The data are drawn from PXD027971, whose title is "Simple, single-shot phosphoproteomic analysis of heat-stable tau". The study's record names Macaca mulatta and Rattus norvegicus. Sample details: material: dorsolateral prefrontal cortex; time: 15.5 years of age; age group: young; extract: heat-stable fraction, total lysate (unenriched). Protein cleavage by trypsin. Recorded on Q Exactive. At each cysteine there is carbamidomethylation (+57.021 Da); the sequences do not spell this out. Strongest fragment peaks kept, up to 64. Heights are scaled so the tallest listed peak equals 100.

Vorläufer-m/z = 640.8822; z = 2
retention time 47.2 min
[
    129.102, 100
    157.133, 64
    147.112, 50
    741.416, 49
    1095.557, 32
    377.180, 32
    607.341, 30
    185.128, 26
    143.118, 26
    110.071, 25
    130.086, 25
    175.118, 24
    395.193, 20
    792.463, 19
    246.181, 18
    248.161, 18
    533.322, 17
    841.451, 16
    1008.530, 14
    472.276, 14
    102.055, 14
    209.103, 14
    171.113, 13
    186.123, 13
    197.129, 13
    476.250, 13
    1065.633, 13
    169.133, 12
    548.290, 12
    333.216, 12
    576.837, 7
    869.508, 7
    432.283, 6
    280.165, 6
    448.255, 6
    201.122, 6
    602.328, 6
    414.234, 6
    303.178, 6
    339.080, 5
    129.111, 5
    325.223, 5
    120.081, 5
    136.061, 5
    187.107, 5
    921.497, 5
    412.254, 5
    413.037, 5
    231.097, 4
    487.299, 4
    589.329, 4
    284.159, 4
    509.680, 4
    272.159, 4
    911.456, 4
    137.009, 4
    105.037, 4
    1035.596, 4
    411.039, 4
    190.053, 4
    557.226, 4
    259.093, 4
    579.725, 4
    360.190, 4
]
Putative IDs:
1. KSPVKPTAPEVK (0.99)
Mods: none
Share of listed intensity explained: 38%
Measured neutral mass: 1279.750 Da
Labelled peaks: 147.112 is y1, 246.181 is y2, 472.276 is y4, 741.416 is y7, 869.508 is y8, 1065.633 is y10, 533.322 is y10^2+, 576.837 is y11^2+, 412.254 is b4, 1035.596 is b10, 129.102 is y1-H2O, 130.086 is y1-NH3, 792.463 is b8-NH3, 284.159 is internal SPV, 325.223 is internal PVK, 102.055 is immonium E